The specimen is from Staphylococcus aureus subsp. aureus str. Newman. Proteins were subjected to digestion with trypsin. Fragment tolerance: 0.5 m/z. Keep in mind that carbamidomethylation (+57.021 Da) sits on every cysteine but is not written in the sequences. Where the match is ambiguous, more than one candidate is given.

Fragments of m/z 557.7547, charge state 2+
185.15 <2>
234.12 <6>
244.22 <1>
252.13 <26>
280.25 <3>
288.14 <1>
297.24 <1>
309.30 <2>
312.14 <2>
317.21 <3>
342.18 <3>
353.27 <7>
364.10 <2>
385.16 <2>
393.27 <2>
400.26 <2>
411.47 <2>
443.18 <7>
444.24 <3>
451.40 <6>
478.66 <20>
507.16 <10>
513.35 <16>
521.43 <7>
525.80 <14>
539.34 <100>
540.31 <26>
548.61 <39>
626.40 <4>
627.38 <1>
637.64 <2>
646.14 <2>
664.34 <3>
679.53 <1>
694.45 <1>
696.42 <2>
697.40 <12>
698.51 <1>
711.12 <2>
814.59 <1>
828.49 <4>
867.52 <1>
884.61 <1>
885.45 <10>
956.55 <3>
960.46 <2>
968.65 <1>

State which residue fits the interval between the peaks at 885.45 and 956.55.
Spacing 71.10 -> alanine (A), residue mass 71.04.

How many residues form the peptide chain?
10 residues in total.

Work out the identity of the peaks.
b5-H2O+ 400.26, y3+ 451.40, y8++ 478.66, y9++ 507.16, precursor-H2O++ 548.61, b7+ 664.34, y5+ 697.40, y5+ isotope 698.51, y6+ 828.49, y7-H2O+ 867.52, y7+ 885.45, y8+ 956.55, b9+ 960.46

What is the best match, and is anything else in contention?
TGAGMMDCK(+8)K(+8)
P(correct): 0.99

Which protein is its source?
Elongation factor Ts (tsf, A6QGF7), residues 16 to 25.